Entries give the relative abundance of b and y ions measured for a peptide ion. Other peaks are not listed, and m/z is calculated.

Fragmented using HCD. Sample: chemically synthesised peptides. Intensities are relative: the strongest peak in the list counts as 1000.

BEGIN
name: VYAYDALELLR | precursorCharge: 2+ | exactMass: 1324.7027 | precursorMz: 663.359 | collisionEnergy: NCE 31
m/z  Abundance  label
175.119  90  y1
263.139  681  b2
288.203  47  y2
334.176  311  b3
401.287  81  y3
496.774  15  y8²⁺
530.330  152  y4
612.266  10  b5
613.824  16  y10²⁺
643.414  183  y5
683.304  10  b6
714.451  295  y6
829.478  468  y7
992.541  552  y8
1063.578  1000  y9
1226.642  100  y10
END

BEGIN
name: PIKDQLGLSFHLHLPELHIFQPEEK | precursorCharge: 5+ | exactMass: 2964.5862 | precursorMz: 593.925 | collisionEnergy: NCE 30
m/z  Abundance  label
147.113  297  y1
211.144  205  b2
276.155  330  y2
348.208  134  b6²⁺
412.896  115  b11³⁺
445.735  55  y7²⁺
454.266  69  b4
496.277  229  b13³⁺
502.251  680  y4
514.264  303  y8²⁺
533.972  59  b14³⁺
539.619  155  y13³⁺
570.806  295  y9²⁺
577.314  151  y14³⁺
582.325  189  b5
609.337  435  b16³⁺
618.840  209  b11²⁺
623.000  147  y15³⁺
630.309  142  y5
647.031  122  b17³⁺
672.023  83  y16³⁺
675.382  153  b12²⁺
683.854  644  y11²⁺
692.718  185  b18³⁺
701.034  368  y17³⁺
730.413  196  b19³⁺
738.728  238  y18³⁺
740.396  349  y12²⁺
743.912  293  b13²⁺
752.430  205  b7
757.736  1000  y19³⁺
777.378  859  y6
795.430  98  y20³⁺
800.454  286  b14²⁺
808.925  355  y13²⁺
822.122  98  b21³⁺
865.467  241  y14²⁺
876.459  131  y22³⁺
890.462  567  y7
913.502  139  b16²⁺
970.044  141  b17²⁺
1027.521  158  y8
1366.700  121  y11
END

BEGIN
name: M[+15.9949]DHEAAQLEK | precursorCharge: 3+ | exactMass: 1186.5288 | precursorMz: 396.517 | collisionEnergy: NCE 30
m/z  Abundance  label
147.113  1000  y1
259.153  50  y4²⁺
265.089  106  b4²⁺
276.155  487  y2
294.671  28  y5²⁺
300.608  52  b5²⁺
336.126  500  b6²⁺
389.239  950  y3
400.129  177  b3
517.298  375  y4
520.754  156  y9²⁺
529.171  328  b4
588.335  378  y5
600.208  438  b5
659.372  155  y6
671.245  301  b6
788.415  57  y7
799.304  115  b7
END

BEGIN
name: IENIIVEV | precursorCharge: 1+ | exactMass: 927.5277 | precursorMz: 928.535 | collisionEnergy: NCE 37
m/z  Abundance  label
243.134  470  b2
357.177  1000  b3
470.261  164  b4
583.345  15  b5
END

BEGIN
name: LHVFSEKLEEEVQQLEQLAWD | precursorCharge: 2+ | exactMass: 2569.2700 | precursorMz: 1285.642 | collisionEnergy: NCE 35
m/z  Abundance  label
251.150  1000  b2
320.124  72  y2
350.219  736  b3
497.287  115  b4
584.319  82  b5
671.338  89  b11²⁺
713.362  147  b6
720.872  66  b12²⁺
784.901  95  b13²⁺
841.457  115  b7
848.931  62  b14²⁺
905.473  46  b15²⁺
954.541  103  b8
1083.583  80  b9
1212.626  75  b10
1341.668  94  b11
1440.737  130  b12
1568.796  51  b13
END

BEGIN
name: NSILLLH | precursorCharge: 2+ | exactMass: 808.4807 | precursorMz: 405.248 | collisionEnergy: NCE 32
m/z  Abundance  label
156.077  1000  y1
202.082  135  b2
248.168  12  y4²⁺
269.161  464  y2
315.166  55  b3
382.245  186  y3
495.329  292  y4
608.413  40  y5
695.445  11  y6
END

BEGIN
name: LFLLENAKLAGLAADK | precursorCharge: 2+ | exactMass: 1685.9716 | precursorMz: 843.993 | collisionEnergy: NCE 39
m/z  Abundance  label
147.113  174  y1
261.160  1000  b2
262.140  196  y2
333.177  132  y3
374.244  226  b3
404.214  161  y4
517.298  35  y5
574.320  154  y6
600.833  15  y12²⁺
645.357  165  y7
758.441  110  y8
801.451  20  b7
886.536  56  y9
957.573  46  y10
1042.630  12  b9
1071.616  41  y11
1200.658  38  y12
1313.742  23  y13
END

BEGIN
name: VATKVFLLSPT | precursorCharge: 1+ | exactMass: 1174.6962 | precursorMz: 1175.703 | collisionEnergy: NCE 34
m/z  Abundance  label
171.113  228  b2
217.118  231  y2
272.160  211  b3
304.150  83  y3
400.255  486  b4
499.324  1000  b5
646.392  693  b6
759.476  600  b7
872.560  283  b8
959.592  212  b9
END

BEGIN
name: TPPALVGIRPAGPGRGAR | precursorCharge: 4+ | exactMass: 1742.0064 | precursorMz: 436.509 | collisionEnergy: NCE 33
m/z  Abundance  label
175.119  23  y1
199.108  50  b2
280.160  4  y9³⁺
303.178  6  y3
307.180  5  y6²⁺
388.895  14  y12³⁺
419.736  29  y9²⁺
421.918  23  y13³⁺
459.613  82  y14³⁺
483.292  177  y15³⁺
497.786  5  y10²⁺
515.643  1000  y16³⁺
547.994  17  y17³⁺
554.328  23  y11²⁺
582.839  67  y12²⁺
613.353  12  y6
632.373  66  y13²⁺
688.915  68  y14²⁺
724.434  86  y15²⁺
772.960  7  y16²⁺
END

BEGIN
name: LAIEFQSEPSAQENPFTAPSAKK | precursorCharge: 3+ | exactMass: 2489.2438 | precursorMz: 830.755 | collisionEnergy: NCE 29
m/z  Abundance  label
147.113  43  y1
185.128  564  b2
275.208  56  y2
298.213  222  b3
346.245  28  y3
425.245  13  y8²⁺
427.255  217  b4
473.771  224  y9²⁺
530.330  550  y5
530.793  47  y10²⁺
574.324  70  b5
595.314  16  y11²⁺
601.367  240  y6
659.344  22  y12²⁺
694.862  40  y13²⁺
702.414  260  y7
738.378  52  y14²⁺
786.904  1000  y15²⁺
789.414  33  b7
851.426  127  y16²⁺
894.942  489  y17²⁺
918.457  78  b8
946.536  616  y9
958.971  222  y18²⁺
1032.505  608  y19²⁺
1060.579  244  y10
1097.027  369  y20²⁺
1153.569  154  y21²⁺
1172.576  41  b22²⁺
1173.579  39  b11
1189.087  67  y22²⁺
1189.621  233  y11
1301.637  29  b12
1317.680  93  y12
1388.717  31  y13
1475.749  33  y14
1544.723  23  b14
1572.802  314  y15
1788.844  21  b16
1788.876  21  y17
END

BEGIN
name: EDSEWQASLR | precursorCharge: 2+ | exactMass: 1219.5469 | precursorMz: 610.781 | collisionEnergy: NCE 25
m/z  Abundance  label
175.119  127  y1
245.077  199  b2
287.669  6  y5²⁺
288.203  130  y2
332.109  77  b3
375.235  479  y3
380.709  161  y6²⁺
445.230  21  y7²⁺
446.272  922  y4
461.151  130  b4
488.746  65  y8²⁺
546.259  14  y9²⁺
574.331  1000  y5
647.231  66  b5
760.410  872  y6
775.289  37  b6
846.326  27  b7
889.453  137  y7
933.358  6  b8
976.485  258  y8
1046.443  3  b9
1091.512  28  y9
END

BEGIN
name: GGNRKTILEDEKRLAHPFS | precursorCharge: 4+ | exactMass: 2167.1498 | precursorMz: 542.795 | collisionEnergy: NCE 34
m/z  Abundance  label
106.050  44  y1
115.050  16  b2
253.118  89  y2
257.148  7  b5²⁺
307.672  112  b6²⁺
350.171  297  y3
364.214  77  b7²⁺
385.194  23  b4
420.756  33  b8²⁺
478.277  68  y8²⁺
481.253  17  y12³⁺
485.277  23  b9²⁺
487.230  13  y4
513.289  150  b5
542.791  203  b10²⁺
542.799  203  y9²⁺
561.316  14  b15³⁺
595.328  48  y15³⁺
600.312  29  y10²⁺
607.003  1000  b16³⁺
614.337  64  b6
639.354  23  b17³⁺
664.833  82  y11²⁺
671.351  13  y6
671.360  13  b12²⁺
685.376  12  y17³⁺
688.376  11  b18³⁺
704.383  11  y18³⁺
721.375  115  y12²⁺
727.421  41  b7
749.410  12  b13²⁺
777.917  25  y13²⁺
828.441  11  y14²⁺
841.471  26  b15²⁺
910.000  13  b16²⁺
955.547  11  y8
969.548  9  b9
1084.575  19  b10
1084.590  19  y9
1199.617  7  y10
1213.617  8  b11
END

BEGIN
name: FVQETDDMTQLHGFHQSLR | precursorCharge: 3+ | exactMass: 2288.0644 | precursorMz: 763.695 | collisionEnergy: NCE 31
m/z  Abundance  label
175.119  625  y1
247.144  375  b2
288.203  201  y2
422.725  158  y7²⁺
491.254  202  y8²⁺
503.294  209  y4
611.826  170  y10²⁺
640.353  253  y5
662.349  430  y11²⁺
727.870  466  y12²⁺
785.383  568  y13²⁺
787.421  148  y6
842.897  157  y14²⁺
844.442  917  y7
893.420  791  y15²⁺
957.926  270  b16²⁺
957.942  270  y16²⁺
981.501  1000  y8
1021.971  375  y17²⁺
1094.585  420  y9
END